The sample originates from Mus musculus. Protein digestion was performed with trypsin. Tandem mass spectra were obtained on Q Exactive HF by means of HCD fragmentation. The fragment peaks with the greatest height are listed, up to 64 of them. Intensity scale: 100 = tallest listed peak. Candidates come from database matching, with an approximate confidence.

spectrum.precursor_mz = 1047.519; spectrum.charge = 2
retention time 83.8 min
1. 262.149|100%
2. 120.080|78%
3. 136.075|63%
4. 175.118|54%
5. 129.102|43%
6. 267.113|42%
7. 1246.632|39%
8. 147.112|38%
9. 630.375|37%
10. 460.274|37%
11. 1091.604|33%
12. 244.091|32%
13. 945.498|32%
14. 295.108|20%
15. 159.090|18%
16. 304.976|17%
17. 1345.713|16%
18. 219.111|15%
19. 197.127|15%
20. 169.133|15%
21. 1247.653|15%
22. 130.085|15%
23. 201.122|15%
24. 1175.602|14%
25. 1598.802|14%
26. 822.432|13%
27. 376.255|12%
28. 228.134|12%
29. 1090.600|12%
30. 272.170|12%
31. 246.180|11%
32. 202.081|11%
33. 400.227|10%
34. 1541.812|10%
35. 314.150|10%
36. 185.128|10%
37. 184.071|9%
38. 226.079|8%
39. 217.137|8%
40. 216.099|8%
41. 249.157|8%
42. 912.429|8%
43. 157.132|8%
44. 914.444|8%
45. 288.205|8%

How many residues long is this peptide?
19 residues.

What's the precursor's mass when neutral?
2093.023 Da [(m/z − 1.00728) × 2].

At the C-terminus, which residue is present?
It is lysine (K).

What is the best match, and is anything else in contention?
YMNSGPVVAMVWEGLN[Deamidated]VVK
Certainty: 0.95

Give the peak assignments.
imm. Y at 136.075, y1-H2O at 129.102, a2 at 267.113, y11 at 1246.632, y1 at 147.112, y6 at 630.375, y4 at 460.274, y8 at 945.498, b2 at 295.108, imm. W at 159.090, y12 at 1345.713, y1-NH3 at 130.085, y10 at 1175.602, y2 at 246.180, y14 at 1541.812

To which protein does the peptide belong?
Nucleoside diphosphate kinase B (Nme2, Q01768), residues 67 to 85 (not unique: other genes encoding it, 2).

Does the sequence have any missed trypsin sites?
No missed cleavages.

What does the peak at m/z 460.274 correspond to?
The m/z 460.274 peak is y4, meaning the last 4 residues (NVVK), charge 1+.

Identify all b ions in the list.
b2.